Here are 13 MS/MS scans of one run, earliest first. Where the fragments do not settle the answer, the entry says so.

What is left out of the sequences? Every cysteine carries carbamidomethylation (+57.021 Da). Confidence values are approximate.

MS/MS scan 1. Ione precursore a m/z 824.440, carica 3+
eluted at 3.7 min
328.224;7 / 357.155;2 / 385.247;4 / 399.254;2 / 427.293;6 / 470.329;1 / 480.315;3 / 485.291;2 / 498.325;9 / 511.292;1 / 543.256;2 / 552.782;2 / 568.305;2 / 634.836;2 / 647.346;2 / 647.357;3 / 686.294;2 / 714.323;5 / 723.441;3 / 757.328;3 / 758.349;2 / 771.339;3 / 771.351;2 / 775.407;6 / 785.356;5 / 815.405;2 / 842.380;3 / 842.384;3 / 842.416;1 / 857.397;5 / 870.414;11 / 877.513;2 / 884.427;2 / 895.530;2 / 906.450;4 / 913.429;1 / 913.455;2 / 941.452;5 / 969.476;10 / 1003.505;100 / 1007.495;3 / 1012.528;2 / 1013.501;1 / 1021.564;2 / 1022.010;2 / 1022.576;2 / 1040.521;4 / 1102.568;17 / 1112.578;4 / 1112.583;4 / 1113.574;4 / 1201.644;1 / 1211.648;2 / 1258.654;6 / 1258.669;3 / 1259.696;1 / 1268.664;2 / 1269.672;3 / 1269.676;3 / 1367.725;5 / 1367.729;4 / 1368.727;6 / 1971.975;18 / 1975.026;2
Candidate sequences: none found
A peptide near this m/z would explain some peaks: TLIVAPQTAGCVGVVPMQCLQVK, 3+, precursor 823.77. Ions: 328.224 is b3; 427.293 is b4; 498.325 is b5; 647.357 is y5; 723.441 is b7; 895.530 is b9; 906.450 is y7; 1003.505 is y8; 1102.568 is y9; 1112.578 is b11; 1201.644 is y10; 1211.648 is b12; 1258.669 is y11; 1268.664 is b13; 1367.729 is b14; 1971.975 is y18

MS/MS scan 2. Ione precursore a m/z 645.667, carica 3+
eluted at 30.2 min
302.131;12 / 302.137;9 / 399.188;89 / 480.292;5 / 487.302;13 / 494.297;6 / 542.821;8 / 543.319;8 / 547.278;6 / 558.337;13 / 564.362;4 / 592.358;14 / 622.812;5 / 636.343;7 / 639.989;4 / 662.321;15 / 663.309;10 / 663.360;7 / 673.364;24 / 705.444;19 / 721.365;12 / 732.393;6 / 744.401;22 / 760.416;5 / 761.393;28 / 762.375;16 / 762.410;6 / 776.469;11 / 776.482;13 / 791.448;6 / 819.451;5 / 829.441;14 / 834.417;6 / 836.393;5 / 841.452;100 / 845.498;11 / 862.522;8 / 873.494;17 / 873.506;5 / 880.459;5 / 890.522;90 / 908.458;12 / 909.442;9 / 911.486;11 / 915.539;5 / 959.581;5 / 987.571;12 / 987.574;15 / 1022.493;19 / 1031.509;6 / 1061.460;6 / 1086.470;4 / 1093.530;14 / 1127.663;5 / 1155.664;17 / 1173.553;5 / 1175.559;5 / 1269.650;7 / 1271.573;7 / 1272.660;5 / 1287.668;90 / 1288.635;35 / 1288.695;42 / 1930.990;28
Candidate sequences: unidentified
A peptide near this m/z would explain some peaks: VRYENVFNAPADAPSKR, 3+, precursor 645.34. Ions: 487.302 is y4; 558.337 is y5; 662.321 is b5; 673.364 is y6; 744.401 is y7; 761.393 is b6; 841.452 is y8; 908.458 is b7

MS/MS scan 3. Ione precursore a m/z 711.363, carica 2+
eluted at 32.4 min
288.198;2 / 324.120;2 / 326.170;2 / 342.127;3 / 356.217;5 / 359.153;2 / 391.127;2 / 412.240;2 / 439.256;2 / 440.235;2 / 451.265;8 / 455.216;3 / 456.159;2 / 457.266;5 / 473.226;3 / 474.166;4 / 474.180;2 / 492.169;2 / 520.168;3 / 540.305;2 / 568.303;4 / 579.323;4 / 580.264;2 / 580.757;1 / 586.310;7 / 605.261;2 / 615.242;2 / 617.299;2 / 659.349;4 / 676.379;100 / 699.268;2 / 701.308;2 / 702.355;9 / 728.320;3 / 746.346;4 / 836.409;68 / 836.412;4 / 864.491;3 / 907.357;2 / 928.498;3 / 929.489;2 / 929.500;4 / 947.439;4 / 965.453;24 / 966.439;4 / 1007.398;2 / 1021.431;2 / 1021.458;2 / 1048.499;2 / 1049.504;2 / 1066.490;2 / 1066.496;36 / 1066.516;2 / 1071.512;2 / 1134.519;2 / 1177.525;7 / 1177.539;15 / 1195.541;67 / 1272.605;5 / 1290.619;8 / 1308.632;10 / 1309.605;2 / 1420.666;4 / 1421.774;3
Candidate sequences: no peptide assigned

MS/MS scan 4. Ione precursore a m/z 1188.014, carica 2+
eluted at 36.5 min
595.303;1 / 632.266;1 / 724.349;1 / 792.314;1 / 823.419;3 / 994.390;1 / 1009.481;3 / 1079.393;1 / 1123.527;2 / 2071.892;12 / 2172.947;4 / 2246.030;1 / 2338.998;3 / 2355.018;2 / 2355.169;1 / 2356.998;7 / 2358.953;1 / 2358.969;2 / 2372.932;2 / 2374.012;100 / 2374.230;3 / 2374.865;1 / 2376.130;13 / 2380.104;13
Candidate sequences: not identified
A peptide near this m/z would explain some peaks: NSTPTMCEASTANGEVEDYAVK, 2+, precursor 1187.51. Ions: 632.266 is b6; 724.349 is y6; 823.419 is y7; 1009.481 is y9; 1123.527 is y10; 2071.892 is y19; 2172.947 is y20

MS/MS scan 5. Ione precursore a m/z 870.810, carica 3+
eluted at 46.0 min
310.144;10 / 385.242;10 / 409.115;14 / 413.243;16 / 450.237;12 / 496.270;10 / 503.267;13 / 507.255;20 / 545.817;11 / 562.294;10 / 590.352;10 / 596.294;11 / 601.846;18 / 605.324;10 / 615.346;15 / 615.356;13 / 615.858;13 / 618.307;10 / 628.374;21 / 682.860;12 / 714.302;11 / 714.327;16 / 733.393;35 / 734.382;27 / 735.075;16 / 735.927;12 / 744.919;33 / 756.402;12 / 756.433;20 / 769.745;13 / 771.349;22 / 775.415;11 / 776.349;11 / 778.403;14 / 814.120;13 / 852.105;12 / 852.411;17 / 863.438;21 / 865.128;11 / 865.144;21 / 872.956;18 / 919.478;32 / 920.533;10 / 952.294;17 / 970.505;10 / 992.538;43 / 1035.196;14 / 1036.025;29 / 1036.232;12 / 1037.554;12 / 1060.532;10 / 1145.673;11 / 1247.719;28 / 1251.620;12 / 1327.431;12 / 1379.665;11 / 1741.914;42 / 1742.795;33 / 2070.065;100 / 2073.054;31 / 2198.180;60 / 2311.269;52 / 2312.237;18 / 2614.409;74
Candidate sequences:
* LGELKSGAYLLTLEMKDGTTQTIK (0.99)
Peaks accounted for: 2070.065 is y19; 2198.180 is y20; 2311.269 is y21; 733.393 is y13++; 744.919 is b14++; 919.478 is b9; 628.374 is b6; 863.438 is y8; 756.433 is b8; 413.243 is b4; 615.346 is b12-NH3++; 1251.620 is y11; 735.927 is b14-H2O++; 682.860 is y12++; 1145.673 is b11; 865.128 is p-NH3+++; 590.352 is y5; 496.270 is y9++

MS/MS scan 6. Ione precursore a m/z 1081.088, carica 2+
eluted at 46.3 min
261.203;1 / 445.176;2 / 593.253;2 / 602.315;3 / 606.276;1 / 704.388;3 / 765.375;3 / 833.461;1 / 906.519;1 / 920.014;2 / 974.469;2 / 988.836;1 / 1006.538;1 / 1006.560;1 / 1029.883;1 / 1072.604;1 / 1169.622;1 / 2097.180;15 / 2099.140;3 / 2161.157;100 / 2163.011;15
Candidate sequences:
* VSDKTAYKIYSSIGQLIM(+15.99)K (0.60)
Peaks accounted for: 2161.157 is p; 602.315 is b6; 765.375 is b7; 1169.622 is b10; 1006.560 is b9

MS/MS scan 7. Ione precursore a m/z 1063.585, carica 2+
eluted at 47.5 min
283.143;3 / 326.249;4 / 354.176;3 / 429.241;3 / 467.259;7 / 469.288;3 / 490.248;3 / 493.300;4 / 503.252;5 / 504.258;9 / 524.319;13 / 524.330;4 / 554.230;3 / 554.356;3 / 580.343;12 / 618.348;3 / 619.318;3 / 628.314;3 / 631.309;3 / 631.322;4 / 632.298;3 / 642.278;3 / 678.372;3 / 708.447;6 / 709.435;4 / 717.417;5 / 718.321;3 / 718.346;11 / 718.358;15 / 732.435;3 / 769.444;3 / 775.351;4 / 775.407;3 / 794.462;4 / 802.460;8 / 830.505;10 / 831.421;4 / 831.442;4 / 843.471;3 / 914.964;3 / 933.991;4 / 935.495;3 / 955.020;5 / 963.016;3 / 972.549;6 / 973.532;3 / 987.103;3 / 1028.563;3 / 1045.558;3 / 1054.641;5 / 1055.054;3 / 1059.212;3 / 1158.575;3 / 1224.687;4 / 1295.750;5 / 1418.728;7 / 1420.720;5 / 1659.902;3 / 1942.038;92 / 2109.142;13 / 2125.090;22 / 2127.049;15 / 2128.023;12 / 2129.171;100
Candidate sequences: not identified

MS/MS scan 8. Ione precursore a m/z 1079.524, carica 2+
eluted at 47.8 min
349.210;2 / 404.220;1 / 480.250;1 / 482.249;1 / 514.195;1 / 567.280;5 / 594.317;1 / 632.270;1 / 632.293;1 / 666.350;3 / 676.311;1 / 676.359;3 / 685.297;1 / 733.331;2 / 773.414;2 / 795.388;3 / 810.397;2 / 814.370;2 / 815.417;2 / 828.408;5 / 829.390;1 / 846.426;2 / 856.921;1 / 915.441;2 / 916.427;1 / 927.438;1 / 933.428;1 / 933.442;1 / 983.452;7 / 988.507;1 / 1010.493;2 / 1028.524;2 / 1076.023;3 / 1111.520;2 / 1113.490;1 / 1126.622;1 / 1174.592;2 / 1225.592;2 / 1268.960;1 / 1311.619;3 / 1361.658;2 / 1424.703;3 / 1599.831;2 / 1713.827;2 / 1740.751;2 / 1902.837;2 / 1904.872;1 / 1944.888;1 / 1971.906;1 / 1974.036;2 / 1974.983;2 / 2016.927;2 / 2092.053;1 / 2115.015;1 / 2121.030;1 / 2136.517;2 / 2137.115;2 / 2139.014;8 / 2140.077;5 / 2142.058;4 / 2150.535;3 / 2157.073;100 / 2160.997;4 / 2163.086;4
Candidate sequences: no reliable match
A peptide near this m/z would explain some peaks: TTVTDNTLSLQGMEVSMTTK, 2+, precursor 1079.03. Ions: 349.210 is y3; 480.250 is y4; 567.280 is y5; 632.293 is b6; 666.350 is y6; 795.388 is y7; 846.426 is b8; 983.452 is y9; 1111.520 is y10; 1174.592 is b11; 1424.703 is y13

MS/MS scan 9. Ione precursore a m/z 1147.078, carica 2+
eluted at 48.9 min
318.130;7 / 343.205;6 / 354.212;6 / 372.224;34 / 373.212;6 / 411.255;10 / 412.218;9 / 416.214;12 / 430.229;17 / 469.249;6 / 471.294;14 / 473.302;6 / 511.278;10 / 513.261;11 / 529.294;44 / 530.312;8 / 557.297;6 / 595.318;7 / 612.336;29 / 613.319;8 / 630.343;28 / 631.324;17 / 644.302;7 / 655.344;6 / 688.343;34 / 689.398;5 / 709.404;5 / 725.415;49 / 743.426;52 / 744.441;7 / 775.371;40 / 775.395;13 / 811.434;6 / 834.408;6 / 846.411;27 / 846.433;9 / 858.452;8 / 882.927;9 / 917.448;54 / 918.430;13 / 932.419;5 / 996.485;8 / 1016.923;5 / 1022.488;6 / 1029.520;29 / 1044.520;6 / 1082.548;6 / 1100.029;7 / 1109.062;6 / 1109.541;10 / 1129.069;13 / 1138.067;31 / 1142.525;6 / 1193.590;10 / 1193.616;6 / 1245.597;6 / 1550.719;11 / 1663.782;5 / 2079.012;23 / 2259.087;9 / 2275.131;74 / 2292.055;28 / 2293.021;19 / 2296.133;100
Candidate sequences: no reliable match
A peptide near this m/z would explain some peaks: ITSQVTLNGNAYIAASGCVPQK, 2+, precursor 1146.59. Ions: 372.224 is y3; 430.229 is b4; 471.294 is y4; 529.294 is b5; 630.343 is b6; 631.324 is y5; 688.343 is y6; 743.426 is b7; 775.371 is y7; 846.411 is y8; 917.448 is y9

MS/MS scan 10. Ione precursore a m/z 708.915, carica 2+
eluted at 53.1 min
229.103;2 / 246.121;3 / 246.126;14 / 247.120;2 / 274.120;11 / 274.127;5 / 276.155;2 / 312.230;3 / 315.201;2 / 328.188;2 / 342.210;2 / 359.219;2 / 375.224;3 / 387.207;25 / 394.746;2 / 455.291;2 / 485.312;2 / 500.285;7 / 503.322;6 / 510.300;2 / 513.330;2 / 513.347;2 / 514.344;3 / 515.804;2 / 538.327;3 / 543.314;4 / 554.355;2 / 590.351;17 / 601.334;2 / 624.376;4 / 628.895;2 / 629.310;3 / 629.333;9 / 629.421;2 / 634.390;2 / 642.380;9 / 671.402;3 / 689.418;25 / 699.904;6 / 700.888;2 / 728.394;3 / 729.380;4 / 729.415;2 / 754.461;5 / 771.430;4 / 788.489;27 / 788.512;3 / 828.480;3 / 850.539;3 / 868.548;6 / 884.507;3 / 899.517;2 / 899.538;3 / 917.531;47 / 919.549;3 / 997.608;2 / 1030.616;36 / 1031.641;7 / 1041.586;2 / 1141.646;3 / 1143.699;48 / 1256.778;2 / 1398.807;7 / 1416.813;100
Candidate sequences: unassigned

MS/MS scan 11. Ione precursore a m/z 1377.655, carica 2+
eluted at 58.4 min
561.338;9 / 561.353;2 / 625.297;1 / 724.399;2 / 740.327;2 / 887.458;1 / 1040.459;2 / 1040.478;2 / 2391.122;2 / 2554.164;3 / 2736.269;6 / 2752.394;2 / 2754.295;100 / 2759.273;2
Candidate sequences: no peptide assigned

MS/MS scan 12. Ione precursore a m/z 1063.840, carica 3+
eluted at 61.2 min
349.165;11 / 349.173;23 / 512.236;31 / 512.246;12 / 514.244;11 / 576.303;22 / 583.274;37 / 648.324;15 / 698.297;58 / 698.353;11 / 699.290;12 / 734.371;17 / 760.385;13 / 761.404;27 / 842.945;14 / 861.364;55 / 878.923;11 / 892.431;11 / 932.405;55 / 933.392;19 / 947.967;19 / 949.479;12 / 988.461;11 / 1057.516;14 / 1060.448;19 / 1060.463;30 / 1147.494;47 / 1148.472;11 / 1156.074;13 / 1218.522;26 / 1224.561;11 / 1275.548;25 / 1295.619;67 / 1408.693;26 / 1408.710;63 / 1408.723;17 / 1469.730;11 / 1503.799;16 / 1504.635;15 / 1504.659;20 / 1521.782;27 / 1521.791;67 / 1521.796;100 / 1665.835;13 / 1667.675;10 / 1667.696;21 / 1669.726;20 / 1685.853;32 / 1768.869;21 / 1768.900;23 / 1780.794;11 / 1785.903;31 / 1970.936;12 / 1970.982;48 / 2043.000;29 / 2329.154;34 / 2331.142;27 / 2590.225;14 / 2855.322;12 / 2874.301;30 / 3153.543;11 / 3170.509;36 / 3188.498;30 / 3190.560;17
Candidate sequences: unknown
A peptide near this m/z would explain some peaks: LTTPYGTFNTQAIIYTQGASQAYDAYDSK, 3+, precursor 1063.51. Ions: 349.173 is y3; 512.236 is y4; 576.303 is b5; 583.274 is y5; 698.297 is y6; 734.371 is b7; 861.364 is y7; 932.405 is y8; 1060.463 is y9; 1147.494 is y10; 1218.522 is y11; 1275.548 is y12; 1295.619 is b12; 1408.710 is b13; 1504.659 is y14; 1521.796 is b14; 1780.794 is y16; 1785.903 is b16; 1970.982 is b18

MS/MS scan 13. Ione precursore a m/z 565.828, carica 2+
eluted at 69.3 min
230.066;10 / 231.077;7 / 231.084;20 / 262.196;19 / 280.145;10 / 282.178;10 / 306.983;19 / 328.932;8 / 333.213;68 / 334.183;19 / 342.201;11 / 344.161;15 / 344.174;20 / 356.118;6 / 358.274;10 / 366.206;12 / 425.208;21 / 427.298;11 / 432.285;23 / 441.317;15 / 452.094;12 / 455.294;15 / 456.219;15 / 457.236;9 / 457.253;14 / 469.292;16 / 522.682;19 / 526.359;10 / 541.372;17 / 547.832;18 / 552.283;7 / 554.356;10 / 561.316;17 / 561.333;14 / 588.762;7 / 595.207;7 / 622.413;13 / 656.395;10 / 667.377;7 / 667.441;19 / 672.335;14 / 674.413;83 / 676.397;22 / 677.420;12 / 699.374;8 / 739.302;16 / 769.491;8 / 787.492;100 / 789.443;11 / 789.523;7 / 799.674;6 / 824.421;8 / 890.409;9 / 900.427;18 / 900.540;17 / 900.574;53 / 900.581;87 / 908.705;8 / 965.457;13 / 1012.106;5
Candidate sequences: unidentified

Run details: Biological source: Chryseobacterium nematophagum. Sample details: material: culture supernatant (secreted proteins); genotype: wild type; time: overnight culture; extract: TCA precipitation. Digestion enzyme: trypsin. Measurements were performed with timsTOF HT as the instrument.